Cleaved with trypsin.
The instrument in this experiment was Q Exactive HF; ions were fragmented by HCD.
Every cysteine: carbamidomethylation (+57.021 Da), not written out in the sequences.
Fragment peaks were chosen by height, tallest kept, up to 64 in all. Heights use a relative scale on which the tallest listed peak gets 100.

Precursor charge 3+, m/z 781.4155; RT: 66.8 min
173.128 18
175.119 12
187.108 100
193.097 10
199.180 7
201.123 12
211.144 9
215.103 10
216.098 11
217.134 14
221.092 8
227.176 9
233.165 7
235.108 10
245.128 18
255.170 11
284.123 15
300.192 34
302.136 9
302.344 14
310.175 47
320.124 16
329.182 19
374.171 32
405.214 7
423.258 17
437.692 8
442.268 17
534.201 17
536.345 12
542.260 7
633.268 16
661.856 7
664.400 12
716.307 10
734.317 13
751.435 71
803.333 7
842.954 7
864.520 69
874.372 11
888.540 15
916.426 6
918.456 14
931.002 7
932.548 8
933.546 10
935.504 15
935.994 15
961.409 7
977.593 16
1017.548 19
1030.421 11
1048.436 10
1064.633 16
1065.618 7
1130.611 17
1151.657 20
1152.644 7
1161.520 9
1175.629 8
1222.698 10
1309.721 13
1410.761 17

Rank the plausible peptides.
SVIPFECVTSASSILSQILYK
Estimated probability: 0.99

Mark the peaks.
  310.175 y2
  423.258 y3
  536.345 y4
  664.400 y5
  751.435 y6
  864.520 y7
  977.593 y8
  1064.633 y9
  1151.657 y10
  1222.698 y11
  1309.721 y12
  1410.761 y13
  187.108 b2
  300.192 b3
  173.128 internal VT-CO
  199.180 internal IL-CO
  201.123 internal VT
  211.144 internal IP
  216.098 internal SQ
  217.134 internal PF-CO
  227.176 internal IL
  245.128 internal PF
  329.182 internal LSQ
  374.171 internal PFE
  442.268 internal ILSQ
  534.201 internal PFEC
  633.268 internal PFECV
  734.317 internal PFECVT

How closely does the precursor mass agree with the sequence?
The calculated value is m/z 781.4153, and the resulting error is +0.3 ppm.

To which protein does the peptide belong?
Phosphorylase B kinase gamma catalytic chain (QR46_2845, A0A132NT11), residues 229 to 249.